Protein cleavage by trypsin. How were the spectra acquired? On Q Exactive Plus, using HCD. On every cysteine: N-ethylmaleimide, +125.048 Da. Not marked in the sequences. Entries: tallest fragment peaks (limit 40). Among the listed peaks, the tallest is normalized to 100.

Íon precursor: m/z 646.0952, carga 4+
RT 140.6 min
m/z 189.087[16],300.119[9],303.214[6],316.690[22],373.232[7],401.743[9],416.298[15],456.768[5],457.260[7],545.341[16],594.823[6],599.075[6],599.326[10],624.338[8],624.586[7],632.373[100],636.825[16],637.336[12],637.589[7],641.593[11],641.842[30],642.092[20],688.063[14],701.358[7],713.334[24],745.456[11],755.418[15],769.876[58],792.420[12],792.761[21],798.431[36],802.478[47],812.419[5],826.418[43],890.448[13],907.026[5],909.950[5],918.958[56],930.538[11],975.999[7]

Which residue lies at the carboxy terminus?
That is arginine (R).

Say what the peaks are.
303.214 y2 | 416.298 y3 | 545.341 y4 | 632.373 y5 | 316.690 y5^2+ | 745.456 y6 | 373.232 y6^2+ | 802.478 y7 | 401.743 y7^2+ | 930.538 y8 | 688.063 y17^3+ | 755.418 y19^3+ | 798.431 y20^3+ | 599.075 y20^4+ | 624.338 y21^4+ | 189.087 b2 | 713.334 b12^2+ | 769.876 b13^2+ | 826.418 b14^2+ | 890.448 b15^2+ | 918.958 b16^2+ | 456.768 y8-H2O^2+ | 457.260 y8-NH3^2+ | 300.119 b3-H2O | 909.950 b16-H2O^2+ | 641.593 prec-H2O^4+ | 641.842 prec-NH3^4+ | 599.326 y20^4+ iso1 | 624.586 y21^4+ iso1 | 642.092 prec-NH3^4+ iso1

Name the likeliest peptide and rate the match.
STESDHLIQREELLQGISEIKR (99%)